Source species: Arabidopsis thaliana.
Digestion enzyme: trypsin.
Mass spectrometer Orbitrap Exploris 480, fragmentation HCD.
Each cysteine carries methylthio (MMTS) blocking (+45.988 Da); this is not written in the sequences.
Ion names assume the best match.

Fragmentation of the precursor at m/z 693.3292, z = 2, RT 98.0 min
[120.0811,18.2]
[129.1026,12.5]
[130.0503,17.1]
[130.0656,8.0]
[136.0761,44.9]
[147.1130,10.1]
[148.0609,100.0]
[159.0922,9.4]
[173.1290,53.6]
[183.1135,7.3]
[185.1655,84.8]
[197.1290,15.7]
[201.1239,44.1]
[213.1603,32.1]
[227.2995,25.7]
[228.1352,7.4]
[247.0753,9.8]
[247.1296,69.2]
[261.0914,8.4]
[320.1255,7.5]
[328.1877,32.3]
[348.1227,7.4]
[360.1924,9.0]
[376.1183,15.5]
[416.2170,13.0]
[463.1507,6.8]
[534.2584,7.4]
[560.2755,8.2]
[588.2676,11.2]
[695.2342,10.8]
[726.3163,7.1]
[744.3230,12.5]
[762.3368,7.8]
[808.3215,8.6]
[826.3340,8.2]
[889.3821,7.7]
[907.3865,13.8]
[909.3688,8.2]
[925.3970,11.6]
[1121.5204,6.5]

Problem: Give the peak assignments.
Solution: 130.0503 [y1-H2O], 136.0761 [imm(Y)], 148.0609 [y1], 173.1290 [int. TV-CO], 183.1135 [int. TV-H2O], 185.1655 [a2], 201.1239 [int. TV], 213.1603 [b2], 247.0753 [int. DM], 247.1296 [y2], 261.0914 [int. ME], 328.1877 [b3], 348.1227 [int. MES], 376.1183 [int. DME], 463.1507 [int. DMES], 560.2755 [a5], 588.2676 [b5], 744.3230 [b7-H2O], 762.3368 [b7], 907.3865 [b8-H2O], 925.3970 [b8], 1121.5204 [b10-H2O]

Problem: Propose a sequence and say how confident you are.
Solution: LVDMESSYLTVE
Confidence: 99%